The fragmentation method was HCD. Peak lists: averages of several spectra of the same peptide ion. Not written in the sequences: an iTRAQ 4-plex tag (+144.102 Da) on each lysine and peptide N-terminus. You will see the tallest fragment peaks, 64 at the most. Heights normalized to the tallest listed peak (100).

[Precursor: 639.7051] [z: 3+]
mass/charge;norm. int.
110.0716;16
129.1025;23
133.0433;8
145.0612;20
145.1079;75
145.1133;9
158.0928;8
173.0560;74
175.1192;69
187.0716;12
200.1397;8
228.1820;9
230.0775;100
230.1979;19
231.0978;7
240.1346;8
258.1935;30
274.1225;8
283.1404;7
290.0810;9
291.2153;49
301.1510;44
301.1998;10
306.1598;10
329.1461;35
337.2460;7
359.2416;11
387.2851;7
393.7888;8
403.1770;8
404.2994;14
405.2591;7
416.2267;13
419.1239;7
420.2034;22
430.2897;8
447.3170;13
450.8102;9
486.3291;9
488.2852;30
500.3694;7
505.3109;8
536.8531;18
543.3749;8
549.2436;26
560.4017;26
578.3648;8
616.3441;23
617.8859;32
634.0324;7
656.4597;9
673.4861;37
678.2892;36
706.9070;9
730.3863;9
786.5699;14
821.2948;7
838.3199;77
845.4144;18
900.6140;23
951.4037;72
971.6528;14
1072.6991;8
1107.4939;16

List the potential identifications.
LTEQNDTANIILKR
Probability: 0.99
Next best: none close

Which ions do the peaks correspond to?
145.11 [intact tag], 175.12 [y1], 673.49 [y4], 488.29 [b3], 258.19 [b1], 560.40 [y3], 616.34 [b4], 900.61 [y6], 230.20 [a1], 845.41 [b6], 536.85 [y8^2], 971.65 [y7], 786.57 [y5], 447.32 [y2], 359.24 [b2], 450.81 [y6^2], 730.39 [b5], 486.33 [y7^2], 656.46 [y4-NH3], 706.91 [y11-NH3^2], 158.09 [y1-NH3], 1072.70 [y8], 543.37 [y3-NH3], 393.79 [y5^2], 430.29 [y2-NH3], 337.25 [y4^2], 634.03 [p-NH3^3]

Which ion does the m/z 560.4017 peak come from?
The signal at m/z 560.4017 corresponds to y3, namely the last 3 residues (LKR), charge 1+.

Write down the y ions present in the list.
y1, y2, y3, y4, y5, y6, y7 and y8.

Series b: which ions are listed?
b1, b2, b3, b4, b5 and b6.